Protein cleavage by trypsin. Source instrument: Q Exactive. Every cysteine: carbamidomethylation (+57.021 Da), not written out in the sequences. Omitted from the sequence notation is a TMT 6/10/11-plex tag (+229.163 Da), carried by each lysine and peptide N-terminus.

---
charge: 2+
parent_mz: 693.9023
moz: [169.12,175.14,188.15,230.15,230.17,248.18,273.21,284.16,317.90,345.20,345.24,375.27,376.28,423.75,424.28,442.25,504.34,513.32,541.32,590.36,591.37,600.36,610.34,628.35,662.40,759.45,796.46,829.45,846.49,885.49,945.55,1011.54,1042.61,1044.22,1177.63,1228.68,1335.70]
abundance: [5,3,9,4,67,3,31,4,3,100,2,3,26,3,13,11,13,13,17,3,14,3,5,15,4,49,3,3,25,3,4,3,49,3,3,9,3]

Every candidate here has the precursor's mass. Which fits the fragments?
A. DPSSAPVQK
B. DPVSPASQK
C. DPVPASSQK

DPVSPASQK, option B. b and y ions matched: 7 for A, 14 for B and 11 for C.

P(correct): 0.99
Peak identities: intact tag 230.17, int(PVS) 284.16, b1 345.20, y1 376.28, y6 2+ 423.75, b2 442.25, y2 504.34, a3 513.32, b3 541.32, y3 591.37, a4 600.36, b4-H2O 610.34, b4 628.35, y4 662.40, y5 759.45, y6-NH3 829.45, y6 846.49, y7 945.55, b8 1011.54, y8 1042.61